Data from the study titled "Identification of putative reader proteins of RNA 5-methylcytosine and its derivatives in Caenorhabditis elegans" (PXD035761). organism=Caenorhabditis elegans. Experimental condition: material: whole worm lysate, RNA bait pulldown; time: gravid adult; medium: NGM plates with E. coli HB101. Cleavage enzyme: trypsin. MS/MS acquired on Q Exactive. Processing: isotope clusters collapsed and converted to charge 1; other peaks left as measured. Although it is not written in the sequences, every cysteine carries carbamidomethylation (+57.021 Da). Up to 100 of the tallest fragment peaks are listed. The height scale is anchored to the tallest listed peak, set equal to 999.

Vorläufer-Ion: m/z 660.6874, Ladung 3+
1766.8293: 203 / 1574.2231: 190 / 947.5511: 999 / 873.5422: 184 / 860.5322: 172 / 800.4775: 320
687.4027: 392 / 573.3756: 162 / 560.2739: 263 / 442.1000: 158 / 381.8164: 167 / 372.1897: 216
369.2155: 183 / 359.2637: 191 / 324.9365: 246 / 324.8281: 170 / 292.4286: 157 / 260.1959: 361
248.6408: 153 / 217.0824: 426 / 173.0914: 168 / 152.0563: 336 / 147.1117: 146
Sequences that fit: {"ATQAVM(ox)TNSLFLDNVVLK": "90%"}
Modifications: oxidation on M6 | Calculated mass: 1979.0398 Da | Bonds covered: 8 of 17 | Protein: Trifunctional enzyme subunit alpha, mitochondrial (ech-1.2, Q9GYT0) | Location: 286-303 | Taxon: Caenorhabditis elegans | Stretches of unproven order: A1-T2, Q3-A4, V5-L10, D13-V15
Peak identities: 147.1117 -> y1 | 173.0914 -> b2 | 260.1959 -> y2 | 359.2637 -> y3 | 372.1897 -> b4 | 687.4027 -> y6 | 800.4775 -> y7 | 947.5511 -> y8